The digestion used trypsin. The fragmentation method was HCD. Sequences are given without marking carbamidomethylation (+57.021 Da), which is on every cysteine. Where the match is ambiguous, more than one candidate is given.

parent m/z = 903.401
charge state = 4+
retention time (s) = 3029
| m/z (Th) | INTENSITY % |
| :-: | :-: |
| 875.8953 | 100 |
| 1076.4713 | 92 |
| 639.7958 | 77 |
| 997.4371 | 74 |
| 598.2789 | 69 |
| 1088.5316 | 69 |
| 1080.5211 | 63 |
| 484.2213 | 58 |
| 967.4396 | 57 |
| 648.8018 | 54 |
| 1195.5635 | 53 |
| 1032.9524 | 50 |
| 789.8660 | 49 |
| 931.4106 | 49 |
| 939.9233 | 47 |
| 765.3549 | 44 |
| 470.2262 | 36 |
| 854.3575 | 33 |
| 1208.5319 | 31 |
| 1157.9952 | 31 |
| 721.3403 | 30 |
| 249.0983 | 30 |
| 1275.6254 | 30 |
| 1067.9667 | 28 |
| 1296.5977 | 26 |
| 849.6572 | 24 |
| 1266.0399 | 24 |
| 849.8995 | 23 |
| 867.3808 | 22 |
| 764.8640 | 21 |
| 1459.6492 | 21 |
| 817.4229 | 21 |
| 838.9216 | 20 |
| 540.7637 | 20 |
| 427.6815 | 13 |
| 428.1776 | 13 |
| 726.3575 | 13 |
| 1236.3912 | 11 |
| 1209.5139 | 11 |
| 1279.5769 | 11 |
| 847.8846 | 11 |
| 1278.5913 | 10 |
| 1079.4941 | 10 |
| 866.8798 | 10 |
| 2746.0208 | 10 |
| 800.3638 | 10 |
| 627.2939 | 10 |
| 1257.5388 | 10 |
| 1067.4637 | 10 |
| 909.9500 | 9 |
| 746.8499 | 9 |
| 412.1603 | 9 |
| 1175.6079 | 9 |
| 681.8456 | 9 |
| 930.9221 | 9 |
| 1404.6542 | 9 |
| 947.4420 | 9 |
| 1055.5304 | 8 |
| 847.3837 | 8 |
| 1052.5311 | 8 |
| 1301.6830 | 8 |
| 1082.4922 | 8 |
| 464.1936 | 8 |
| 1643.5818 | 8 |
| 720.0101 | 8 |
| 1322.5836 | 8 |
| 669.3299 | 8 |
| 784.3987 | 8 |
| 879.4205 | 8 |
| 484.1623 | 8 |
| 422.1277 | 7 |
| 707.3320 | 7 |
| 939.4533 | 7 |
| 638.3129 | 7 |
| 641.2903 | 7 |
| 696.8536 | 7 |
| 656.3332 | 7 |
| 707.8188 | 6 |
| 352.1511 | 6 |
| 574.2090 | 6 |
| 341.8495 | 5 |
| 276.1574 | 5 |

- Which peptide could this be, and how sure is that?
  1. (pyro)-QHYGRDNLLDTYSADQGDSSEGGTLARGEEEEK, probability 0.99

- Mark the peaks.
  249.0983 b2; 276.1574 y2; 352.1511 internal TYS; 412.1603 b3; 427.6815 b7 2+; 484.2213 b8 2+; 540.7637 b9 2+; 598.2789 b10 2+; 638.3129 y12 2+; 639.7958 b11-H2O 2+; 648.8018 b11 2+; 721.3403 b12-H2O 2+; 789.8660 y15 2+; 800.3638 b14-H2O 2+; 847.3837 y16 2+; 847.8846 y16 2+ 13C; 854.3575 b7; 866.8798 b15 2+; 867.3808 y17-NH3 2+; 875.8953 y17 2+; 930.9221 b16 2+; 931.4106 y18-NH3 2+; 939.9233 y18 2+; 947.4420 y8; 967.4396 b8; 997.4371 y19 2+; 1032.9524 y20 2+; 1052.5311 a9; 1067.4637 y21-H2O 2+; 1067.9667 y21-NH3 2+; 1076.4713 y21 2+; 1080.5211 b9; 1157.9952 y22 2+; 1195.5635 b10; 1208.5319 y23 2+; 1257.5388 y24-NH3 2+; 1266.0399 y24 2+; 1275.6254 y12; 1278.5913 b11-H2O; 1279.5769 b11-NH3; 1296.5977 b11; 1322.5836 y25 2+; 1404.6542 y13; 1459.6492 b12